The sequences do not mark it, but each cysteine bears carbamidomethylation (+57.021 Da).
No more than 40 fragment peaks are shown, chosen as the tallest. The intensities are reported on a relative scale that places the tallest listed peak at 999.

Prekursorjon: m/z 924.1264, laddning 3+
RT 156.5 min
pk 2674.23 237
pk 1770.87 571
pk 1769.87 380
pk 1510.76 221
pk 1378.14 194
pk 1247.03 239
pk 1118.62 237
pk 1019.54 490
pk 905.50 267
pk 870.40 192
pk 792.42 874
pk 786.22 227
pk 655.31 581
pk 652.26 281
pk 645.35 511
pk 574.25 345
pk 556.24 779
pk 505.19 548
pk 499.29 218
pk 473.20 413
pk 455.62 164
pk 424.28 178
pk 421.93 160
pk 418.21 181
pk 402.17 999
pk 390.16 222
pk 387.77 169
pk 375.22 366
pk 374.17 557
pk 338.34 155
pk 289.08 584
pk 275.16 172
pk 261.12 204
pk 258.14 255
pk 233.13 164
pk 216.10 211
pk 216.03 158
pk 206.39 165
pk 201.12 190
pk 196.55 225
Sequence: (ac)-MDIATVNTLPYEDFVNIFGNVVEK, probability 90%
Chemical formula: C126H192N28O40S; Explained intensity: 78%; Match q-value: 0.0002; From protein: 2-oxo-4-hydroxy-4-carboxy-5-ureidoimidazoline decarboxylase (urad, A0A671TX04); Organism: Sparus aurata; Residues the ladder does not order: M1-D2, V6-L9, P10-F14, G19-V21, V22-K24
Fragment ions: 201.12 is internal TV; 216.10 is internal NT; 233.13 is internal PY-CO; 258.14 is y2-H2O; 261.12 is internal PY; 289.08 is b2; 374.17 is a3; 375.22 is y3; 390.16 is internal PYE; 402.17 is b3; 418.21 is internal FGNV; 473.20 is b4; 505.19 is internal PYED; 556.24 is b5-H2O; 574.25 is b5; 645.35 is y6; 652.26 is internal PYEDF; 655.31 is b6-H2O; 792.42 is y7; 870.40 is b8-H2O; 905.50 is y8; 1019.54 is y9; 1118.62 is y10; 1769.87 is y15; 1770.87 is y15 M+1

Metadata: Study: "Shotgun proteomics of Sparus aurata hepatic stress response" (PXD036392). The sample was taken from Sparus aurata. Conditions of this sample: material: liver; trial: hypoxia; time: 48 h. Protein cleavage by trypsin. The measurements were made on Q Exactive.